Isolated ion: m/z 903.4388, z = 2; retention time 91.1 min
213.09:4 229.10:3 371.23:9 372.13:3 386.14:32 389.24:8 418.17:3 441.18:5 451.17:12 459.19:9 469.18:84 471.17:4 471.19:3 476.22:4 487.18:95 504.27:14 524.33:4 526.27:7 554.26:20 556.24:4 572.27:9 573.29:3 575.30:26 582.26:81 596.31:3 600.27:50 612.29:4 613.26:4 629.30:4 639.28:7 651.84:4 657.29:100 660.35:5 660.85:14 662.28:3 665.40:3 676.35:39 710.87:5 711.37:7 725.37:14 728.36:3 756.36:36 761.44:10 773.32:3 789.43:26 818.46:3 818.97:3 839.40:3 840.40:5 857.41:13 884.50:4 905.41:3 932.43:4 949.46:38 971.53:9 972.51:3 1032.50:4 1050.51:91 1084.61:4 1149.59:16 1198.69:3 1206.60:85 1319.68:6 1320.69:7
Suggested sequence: C[+39.9949]IETLGVTC[+57.0215]LTADELK (more likely than not)
Measured neutral mass: 1804.863 Da
Peaks accounted for: a2 at 229.10 | y3-H2O at 371.23 | b3 at 386.14 | y3 at 389.24 | a4 at 459.19 | b4-H2O at 469.18 | b4 at 487.18 | y4 at 504.27 | a5 at 572.27 | y5 at 575.30 | b5-H2O at 582.26 | b5 at 600.27 | a6 at 629.30 | b6-H2O at 639.28 | y12-NH3²⁺ at 651.84 | b6 at 657.29 | y12²⁺ at 660.35 | y6 at 676.35 | y13²⁺ at 710.87 | y13²⁺ 13C at 711.37 | a7 at 728.36 | b7 at 756.36 | y7 at 789.43 | b8-H2O at 839.40 | b8 at 857.41 | y8-NH3 at 932.43 | y8 at 949.46 | y9-H2O at 1032.50 | y9 at 1050.51 | y10 at 1149.59 | y11 at 1206.60 | y12 at 1319.68 | y12 13C at 1320.69

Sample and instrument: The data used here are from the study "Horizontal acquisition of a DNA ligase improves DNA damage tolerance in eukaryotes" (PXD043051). The sample was taken from Adineta vaga. Conditions of this sample: material: whole animal soluble protein extract. Protease used: trypsin. Data acquired on timsTOF Pro.